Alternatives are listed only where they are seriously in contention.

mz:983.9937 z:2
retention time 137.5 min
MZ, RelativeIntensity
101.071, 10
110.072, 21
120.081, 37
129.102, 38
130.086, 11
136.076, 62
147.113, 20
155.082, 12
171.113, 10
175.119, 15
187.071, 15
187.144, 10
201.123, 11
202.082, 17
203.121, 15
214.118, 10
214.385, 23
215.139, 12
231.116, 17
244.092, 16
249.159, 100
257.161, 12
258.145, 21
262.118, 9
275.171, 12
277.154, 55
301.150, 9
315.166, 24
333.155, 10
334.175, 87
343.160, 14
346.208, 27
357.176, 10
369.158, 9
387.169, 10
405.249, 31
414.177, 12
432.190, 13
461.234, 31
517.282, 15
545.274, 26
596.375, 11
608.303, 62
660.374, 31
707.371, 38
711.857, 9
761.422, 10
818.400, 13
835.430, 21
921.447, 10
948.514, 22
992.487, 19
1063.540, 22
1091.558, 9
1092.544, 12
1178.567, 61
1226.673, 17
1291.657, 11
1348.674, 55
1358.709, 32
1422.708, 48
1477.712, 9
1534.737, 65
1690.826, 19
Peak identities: immonium F at 120.081; y1-H2O at 129.102; y1-NH3 at 130.086; y1 at 147.113; a2 at 203.121; b2 at 231.116; b4-H2O at 414.177; b4 at 432.190; a5 at 517.282; b5 at 545.274; y6-CH4SO at 596.375; y6 at 660.374; y13^2 at 711.857; y7 at 761.422; y8 at 921.447; y9 at 992.487; y10 at 1091.558; y13-CH4SO at 1358.709; y13 at 1422.708
First choice: MVSNLPSFVAC(+57.02)TPLGVM(+15.99)K
Reliability: 99%
Could also be: none
Calculated monoisotopic mass: 1965.9726 Da; Error: +0.1 ppm; Intensity explained: 25%; Precursor neutral mass: 1965.973 Da; Order taken from the database: M1-V2, S3-N4, P6-F8, P13-M17

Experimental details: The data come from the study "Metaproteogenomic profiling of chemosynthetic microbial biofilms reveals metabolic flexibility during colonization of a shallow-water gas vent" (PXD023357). enzyme=trypsin.